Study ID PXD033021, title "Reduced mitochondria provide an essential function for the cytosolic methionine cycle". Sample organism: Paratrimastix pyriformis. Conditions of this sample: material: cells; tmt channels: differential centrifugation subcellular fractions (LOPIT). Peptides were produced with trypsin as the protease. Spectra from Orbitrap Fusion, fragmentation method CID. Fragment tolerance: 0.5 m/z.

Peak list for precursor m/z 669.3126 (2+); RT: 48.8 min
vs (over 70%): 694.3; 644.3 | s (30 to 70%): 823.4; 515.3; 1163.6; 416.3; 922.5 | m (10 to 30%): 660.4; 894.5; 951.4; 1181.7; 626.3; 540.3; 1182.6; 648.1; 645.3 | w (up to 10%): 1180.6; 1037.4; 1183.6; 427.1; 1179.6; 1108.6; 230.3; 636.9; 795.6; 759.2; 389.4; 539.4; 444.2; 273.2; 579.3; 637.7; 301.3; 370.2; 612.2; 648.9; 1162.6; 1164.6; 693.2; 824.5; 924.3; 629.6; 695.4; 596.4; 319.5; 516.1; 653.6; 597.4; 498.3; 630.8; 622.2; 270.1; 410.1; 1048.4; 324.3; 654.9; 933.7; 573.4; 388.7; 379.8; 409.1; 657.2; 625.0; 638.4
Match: [+229.1629]-ADYDEAGPDR [99%]
Theoretical neutral mass: 1336.6098 Da
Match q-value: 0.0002
Neutral mass: 1336.611 Da
Stretches of unproven order: none
Assigned peaks:
y4	444.2
y5	515.3
y6	644.3
y8	922.5
y9	1037.4
b1	301.3
b2	416.3
b3	579.3
b4	694.3
b5	823.4
b6	894.5
b7	951.4
b8	1048.4
b9	1163.6
y3-17	370.2
y4-17	427.1
y5-17	498.3
y6-18	626.3
parent-18^2	660.4
y5+i	516.1
y6+i	645.3
b4+i	695.4
b5+i	824.5
b9+i	1164.6